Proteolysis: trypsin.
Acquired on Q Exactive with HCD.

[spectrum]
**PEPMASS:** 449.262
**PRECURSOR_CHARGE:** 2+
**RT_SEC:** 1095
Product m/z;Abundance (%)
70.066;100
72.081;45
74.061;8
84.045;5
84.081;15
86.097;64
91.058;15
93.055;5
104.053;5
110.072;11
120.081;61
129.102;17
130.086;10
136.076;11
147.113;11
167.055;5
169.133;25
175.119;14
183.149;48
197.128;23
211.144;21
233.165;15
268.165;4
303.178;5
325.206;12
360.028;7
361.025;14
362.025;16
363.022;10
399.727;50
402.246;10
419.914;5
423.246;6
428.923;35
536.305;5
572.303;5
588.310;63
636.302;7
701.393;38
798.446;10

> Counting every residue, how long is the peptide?
A total of 9 residues.

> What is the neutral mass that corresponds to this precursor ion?
896.509 Da, the result of (m/z minus 1.00728) times 2.

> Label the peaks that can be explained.
y1: 175.119
y3: 303.178
y4: 402.246
y6: 588.310
y7: 701.393
y8: 798.446
y8(2+): 399.727
b2: 197.128
a2: 169.133
int. PL-CO: 183.149
int. PL: 211.144
int. PLG: 268.165
imm P: 70.066
imm V: 72.081
imm E-H2O: 84.045
imm L/I: 86.097

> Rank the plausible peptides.
VPLGEVAGR (prob. 99%)

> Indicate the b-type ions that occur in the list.
b2.

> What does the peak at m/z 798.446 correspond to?
The ion y8 gives the peak at m/z 798.446; it corresponds to the last 8 residues (PLGEVAGR), charge 1+.